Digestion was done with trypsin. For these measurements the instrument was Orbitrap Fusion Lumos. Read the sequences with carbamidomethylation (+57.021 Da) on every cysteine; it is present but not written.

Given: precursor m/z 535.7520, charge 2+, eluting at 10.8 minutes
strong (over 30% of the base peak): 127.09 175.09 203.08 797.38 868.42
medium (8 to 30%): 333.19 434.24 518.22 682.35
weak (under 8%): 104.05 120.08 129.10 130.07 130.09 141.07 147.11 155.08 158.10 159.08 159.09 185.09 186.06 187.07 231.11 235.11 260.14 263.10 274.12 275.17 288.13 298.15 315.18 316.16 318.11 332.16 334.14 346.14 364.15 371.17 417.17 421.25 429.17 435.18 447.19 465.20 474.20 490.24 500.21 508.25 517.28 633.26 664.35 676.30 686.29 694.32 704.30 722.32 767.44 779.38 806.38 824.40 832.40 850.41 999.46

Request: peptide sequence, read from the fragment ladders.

In neutral form, the 2+ precursor at m/z 535.7520 has a mass of 1069.489 Da.

y series, read from the C-terminus, beginning at water plus a proton (19.018):
y1 147.11: +128.09 = K
y2 333.19: +186.08 = W
y3 434.24: +101.05 = T
y5 682.35: +248.11 = maybe F + T; order not shown
y6 797.38: +115.03 = D
y7 868.42: +71.04 = A
y8 999.46: +131.04 = M
End of the y ladder to MH+: 71.04 = A

b series | from N-terminus | start H+ (1.007):
b2 203.08: +202.07 = maybe A + M, or D + S; order not shown
b3 274.12: +71.04 = A

Partial sequence: AMAD(248.11 Da)TWK.

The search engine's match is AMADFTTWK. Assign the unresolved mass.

248.11: FT, 248.116 by calculation
The peptide's calculated mass is 1069.490 Da.

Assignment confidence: 99%
Interpreted peaks:
y7	868.42
a2	175.09
y6	797.38
b2	203.08
y2	333.19
y5	682.35
y3	434.24
imm. M	104.05
imm. F	120.08
y8	999.46
y1	147.11
y7-H2O	850.41
imm. W	159.09
internal-TW	288.13
internal-ADF	334.14
y1-H2O	129.10
y2-NH3	316.16
internal-MAD	318.11
internal-TW-CO	260.14
internal-DFT-H2O	346.14
b3	274.12
y5-H2O	664.35
y1-NH3	130.09
internal-ADFT	435.18
internal-DF	263.10
y2-H2O	315.18
internal-DF-CO	235.11
internal-AD	187.07
y6-H2O	779.38
internal-DFT	364.15
internal-AD-CO	159.08
y4-H2O	517.28
internal-DFTT	465.20